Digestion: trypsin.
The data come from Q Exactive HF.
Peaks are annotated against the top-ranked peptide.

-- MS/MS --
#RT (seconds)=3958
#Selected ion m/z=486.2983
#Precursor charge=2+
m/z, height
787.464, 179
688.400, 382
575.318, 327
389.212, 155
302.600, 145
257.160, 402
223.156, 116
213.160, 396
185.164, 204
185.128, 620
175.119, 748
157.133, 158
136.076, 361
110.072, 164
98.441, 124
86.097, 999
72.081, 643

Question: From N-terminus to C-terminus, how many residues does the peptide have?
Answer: 9 residues.

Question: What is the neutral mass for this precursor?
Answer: The m/z less the proton mass (1.00728), all multiplied by 2, is 970.582 Da.

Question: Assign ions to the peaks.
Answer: y1+ (175.119) | y5+ (575.318) | y6+ (688.400) | y7+ (787.464) | b2+ (185.128) | a2+ (157.133) | internal-VL-CO (185.164) | internal-VL (213.160) | immonium V (72.081) | immonium L/I (86.097)

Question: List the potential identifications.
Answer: IAVLESALR [almost certain]

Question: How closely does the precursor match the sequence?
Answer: Expected m/z 486.2978; deviation +0.9 ppm.

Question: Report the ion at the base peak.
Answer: m/z 86.097, ion immonium L/I, the immonium ion of leucine or isoleucine.

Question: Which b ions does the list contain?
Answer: b2.

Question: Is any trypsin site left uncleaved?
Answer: No site was missed.